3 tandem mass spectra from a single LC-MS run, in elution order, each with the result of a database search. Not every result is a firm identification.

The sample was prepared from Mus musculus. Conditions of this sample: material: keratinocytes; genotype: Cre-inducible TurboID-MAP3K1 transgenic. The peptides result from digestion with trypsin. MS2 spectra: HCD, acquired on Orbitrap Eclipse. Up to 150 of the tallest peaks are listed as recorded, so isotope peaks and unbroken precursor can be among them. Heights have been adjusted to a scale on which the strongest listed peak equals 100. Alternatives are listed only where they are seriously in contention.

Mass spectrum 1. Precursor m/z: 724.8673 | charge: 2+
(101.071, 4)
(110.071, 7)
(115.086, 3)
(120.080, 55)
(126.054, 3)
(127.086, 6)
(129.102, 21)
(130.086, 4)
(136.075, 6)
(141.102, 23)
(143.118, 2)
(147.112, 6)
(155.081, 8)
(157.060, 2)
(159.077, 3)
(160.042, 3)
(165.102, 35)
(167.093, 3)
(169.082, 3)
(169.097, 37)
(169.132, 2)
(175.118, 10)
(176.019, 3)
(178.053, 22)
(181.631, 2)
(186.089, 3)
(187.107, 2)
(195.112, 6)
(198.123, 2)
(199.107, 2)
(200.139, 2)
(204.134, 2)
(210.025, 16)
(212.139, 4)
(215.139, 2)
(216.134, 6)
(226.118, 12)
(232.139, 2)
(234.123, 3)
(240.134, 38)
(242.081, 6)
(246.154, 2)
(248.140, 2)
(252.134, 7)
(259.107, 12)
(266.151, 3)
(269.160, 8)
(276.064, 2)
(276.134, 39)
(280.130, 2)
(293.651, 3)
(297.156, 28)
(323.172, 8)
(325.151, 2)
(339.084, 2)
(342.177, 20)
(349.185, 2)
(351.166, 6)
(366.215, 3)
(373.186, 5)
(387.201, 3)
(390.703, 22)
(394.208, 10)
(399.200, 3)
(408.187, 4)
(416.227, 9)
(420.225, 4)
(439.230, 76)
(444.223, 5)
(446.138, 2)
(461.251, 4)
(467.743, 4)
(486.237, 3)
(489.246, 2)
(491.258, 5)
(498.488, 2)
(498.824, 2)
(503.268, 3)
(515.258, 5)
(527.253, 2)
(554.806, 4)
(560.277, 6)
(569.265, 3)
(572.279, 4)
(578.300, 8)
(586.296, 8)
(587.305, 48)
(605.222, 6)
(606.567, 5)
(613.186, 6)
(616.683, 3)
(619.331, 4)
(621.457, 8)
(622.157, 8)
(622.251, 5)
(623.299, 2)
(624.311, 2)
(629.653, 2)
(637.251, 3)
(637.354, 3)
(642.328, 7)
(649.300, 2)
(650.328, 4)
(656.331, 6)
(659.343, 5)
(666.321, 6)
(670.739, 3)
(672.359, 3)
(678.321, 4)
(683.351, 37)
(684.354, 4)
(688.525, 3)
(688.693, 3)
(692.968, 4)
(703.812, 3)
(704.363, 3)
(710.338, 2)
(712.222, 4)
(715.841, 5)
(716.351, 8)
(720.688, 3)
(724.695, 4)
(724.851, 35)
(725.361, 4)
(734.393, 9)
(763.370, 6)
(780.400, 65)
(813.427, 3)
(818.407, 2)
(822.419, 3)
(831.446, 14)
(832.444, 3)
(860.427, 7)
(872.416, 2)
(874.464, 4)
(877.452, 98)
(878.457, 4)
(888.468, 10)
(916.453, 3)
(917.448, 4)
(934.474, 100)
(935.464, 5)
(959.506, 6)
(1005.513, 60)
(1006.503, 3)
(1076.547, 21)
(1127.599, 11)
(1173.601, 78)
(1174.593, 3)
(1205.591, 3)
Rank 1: FQPAAGPPPPGAAS(+27.99)R (confidence 80%) or something else (confidence 20%)
Fragment annotation:
y10 934.474
y9 877.452
y13 1173.601
y9^2 439.230
y8 780.400
y11 1005.513
Imm-F 120.080
y13^2 587.305
b2 276.134
PAA internal 240.134
PA internal 169.097
y7 683.351
QPA internal 297.156
PA-28 internal 141.102
y8^2 390.703
y12 1076.547
y7^2 342.177
b2-17 259.107
QP internal 226.118
PAAGP internal 394.208
y1 175.118
a4 416.227
GP internal 155.081
y6 586.296
AGPP internal 323.172
y13-18^2 578.300
prec-17^2 716.351
GPP internal 252.134
y9-17 860.427
y14-18^2 642.328
y8-17 763.370
y7-17 666.321
PP internal 195.112
GP-28 internal 127.086
b3 373.186
PAAGPP internal 491.258
b5 515.258
b4 444.223
y10^2 467.743
b6 572.279
PPPGA internal 420.225
Imm-Q 101.071
y7 13C 684.354
y9 13C 878.457
y10-17 917.448
y6-17 569.265
y10-18 916.453
QP-28 internal 198.123
a2 248.140
y5 489.246
GPPP internal 349.185

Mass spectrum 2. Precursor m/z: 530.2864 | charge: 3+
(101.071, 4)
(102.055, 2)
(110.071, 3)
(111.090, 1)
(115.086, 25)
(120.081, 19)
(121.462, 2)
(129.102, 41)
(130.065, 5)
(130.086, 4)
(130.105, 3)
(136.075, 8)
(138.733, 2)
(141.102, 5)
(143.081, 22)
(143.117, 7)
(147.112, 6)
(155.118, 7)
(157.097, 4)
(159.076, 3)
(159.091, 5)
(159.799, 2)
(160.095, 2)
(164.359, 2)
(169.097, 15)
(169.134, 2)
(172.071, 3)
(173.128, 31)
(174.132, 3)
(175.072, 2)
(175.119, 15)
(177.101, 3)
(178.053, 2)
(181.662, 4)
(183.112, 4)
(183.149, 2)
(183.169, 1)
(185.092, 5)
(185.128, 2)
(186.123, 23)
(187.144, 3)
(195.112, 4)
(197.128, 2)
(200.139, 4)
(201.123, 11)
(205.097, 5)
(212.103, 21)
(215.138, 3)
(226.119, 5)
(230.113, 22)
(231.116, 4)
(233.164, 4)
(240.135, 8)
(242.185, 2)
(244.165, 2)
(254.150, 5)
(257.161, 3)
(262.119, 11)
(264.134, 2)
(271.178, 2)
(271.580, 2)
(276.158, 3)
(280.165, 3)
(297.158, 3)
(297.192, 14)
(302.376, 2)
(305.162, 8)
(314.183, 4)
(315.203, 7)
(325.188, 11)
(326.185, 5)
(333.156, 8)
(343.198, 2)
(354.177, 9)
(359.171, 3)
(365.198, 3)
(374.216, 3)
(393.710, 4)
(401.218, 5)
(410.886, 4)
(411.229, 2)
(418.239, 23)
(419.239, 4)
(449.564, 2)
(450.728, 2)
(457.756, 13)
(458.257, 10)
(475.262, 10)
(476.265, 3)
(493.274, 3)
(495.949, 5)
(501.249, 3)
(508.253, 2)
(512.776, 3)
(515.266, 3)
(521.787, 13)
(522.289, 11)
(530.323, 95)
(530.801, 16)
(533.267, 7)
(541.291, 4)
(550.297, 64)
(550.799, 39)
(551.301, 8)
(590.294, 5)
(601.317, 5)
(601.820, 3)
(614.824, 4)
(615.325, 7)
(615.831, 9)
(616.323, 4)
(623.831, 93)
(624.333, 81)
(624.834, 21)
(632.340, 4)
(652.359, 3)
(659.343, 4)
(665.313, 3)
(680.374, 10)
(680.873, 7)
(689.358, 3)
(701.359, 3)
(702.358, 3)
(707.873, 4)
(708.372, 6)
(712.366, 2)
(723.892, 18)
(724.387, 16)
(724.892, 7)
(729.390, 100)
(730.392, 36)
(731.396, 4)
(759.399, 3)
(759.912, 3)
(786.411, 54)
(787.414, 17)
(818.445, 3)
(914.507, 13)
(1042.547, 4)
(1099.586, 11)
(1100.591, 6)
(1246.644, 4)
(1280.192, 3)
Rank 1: AASIFGGAK(+57.02)PVDTAAR (confidence 60%) or AASIFGGAKPVD(+57.02)TAAR (confidence 15%) or something else (confidence 25%)
Fragment annotation (best match):
y7 729.390
y12^2 623.831
y12^2 13C 624.333
y11^2 550.297
y11^2 13C 550.799
y7 13C 730.392
SI-28 internal 173.128
a2 115.086
y4 418.239
b3 230.113
b2 143.081
b3-18 212.103
y12^2 13C2 624.834
Imm-F 120.081
y14^2 723.892
y14^2 13C 724.387
y1 175.119
y10^2 521.787
y8 914.507
y8^2 457.756
b4-18 325.188
SI internal 201.123
y11 1099.586
FGG internal 262.119
y10^2 13C 522.289
y13^2 680.374
y8^2 13C 458.257
y12-17^2 13C 615.831
FGGA internal 333.156
y11^2 13C2 551.301
y13^2 13C 680.873
y5 533.267
y12-17^2 615.325
a4 315.203
y14^2 13C2 724.892
y11 13C 1100.591
b15^2 13C 708.372
y4-17 401.218
FG internal 205.097
b3 13C 231.116
b15^2 707.873
y12 1246.644
SI-18 internal 183.112
y7 13C2 731.396
y4 13C 419.239
y6 632.340
GAK(+57.02) internal 314.183
y12-18^2 614.824
y11-18^2 541.291
y15^2 759.399
AS internal 159.076
AK(+57.02) internal 257.161
y9^2 493.274
SI-28 internal 13C 174.132
y10-18^2 512.776
y7^2 365.198
FG-28 internal 177.101
PV-28 internal 169.134
y7-17 712.366
b4 343.198
PV internal 197.128

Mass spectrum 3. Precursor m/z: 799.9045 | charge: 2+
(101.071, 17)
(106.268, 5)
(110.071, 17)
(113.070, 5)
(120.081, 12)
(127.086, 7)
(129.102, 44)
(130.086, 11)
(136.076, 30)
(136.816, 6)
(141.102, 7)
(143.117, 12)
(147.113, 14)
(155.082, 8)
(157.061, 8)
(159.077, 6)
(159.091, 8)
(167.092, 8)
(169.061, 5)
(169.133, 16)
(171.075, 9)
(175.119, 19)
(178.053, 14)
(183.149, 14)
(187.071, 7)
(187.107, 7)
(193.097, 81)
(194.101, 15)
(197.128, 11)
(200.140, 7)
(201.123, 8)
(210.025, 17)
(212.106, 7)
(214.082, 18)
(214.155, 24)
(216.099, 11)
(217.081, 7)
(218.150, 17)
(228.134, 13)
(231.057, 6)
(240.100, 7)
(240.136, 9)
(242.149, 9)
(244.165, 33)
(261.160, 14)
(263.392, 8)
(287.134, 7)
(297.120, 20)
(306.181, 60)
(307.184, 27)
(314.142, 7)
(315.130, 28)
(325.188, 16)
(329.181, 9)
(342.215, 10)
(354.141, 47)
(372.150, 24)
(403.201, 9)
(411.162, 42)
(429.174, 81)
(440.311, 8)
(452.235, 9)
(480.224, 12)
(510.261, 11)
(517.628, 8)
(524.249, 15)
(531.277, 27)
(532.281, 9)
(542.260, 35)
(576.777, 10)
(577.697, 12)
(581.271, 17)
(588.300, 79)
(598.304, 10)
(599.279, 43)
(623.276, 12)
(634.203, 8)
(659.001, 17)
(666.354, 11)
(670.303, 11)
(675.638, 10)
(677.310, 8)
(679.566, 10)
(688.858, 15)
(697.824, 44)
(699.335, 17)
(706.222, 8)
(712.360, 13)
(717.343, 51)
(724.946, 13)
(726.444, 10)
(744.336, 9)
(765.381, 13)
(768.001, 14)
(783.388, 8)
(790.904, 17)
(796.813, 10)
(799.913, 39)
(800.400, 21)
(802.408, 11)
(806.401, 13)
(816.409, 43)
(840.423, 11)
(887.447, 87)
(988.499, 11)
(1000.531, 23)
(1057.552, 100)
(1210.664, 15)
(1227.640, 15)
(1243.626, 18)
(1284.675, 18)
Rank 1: (+27.99)-GAGTGGLGLAVEGPSEAK (confidence 75%) or something else (confidence 25%)
Fragment annotation:
y11 1057.552
y9 887.447
b6 429.174
y6 588.300
y7 717.343
b5-18 354.141
y1-18 129.102
b8 599.279
y8 816.409
b6-18 411.162
b7 542.260
b4 315.130
y5 531.277
b5 372.150
y10 1000.531
b4-18 297.120
b3 214.082
y14 1284.675
b8-18 581.271
y7-18 699.335
prec-18^2 790.904
y2 218.150
b7-18 524.249
y1 147.113
b10-18 765.381
b9 712.360
GGL internal 228.134
GTG internal 216.099
y1-17 130.086
GLA internal 242.149
y5 13C 532.281
y3-18 329.181
b2 157.061
y2-17 201.123
GP internal 155.082
EG internal 187.071
SE internal 217.081
y2-18 200.140
a4 287.134
GP-28 internal 127.086
GT internal 159.077
EG-18 internal 169.061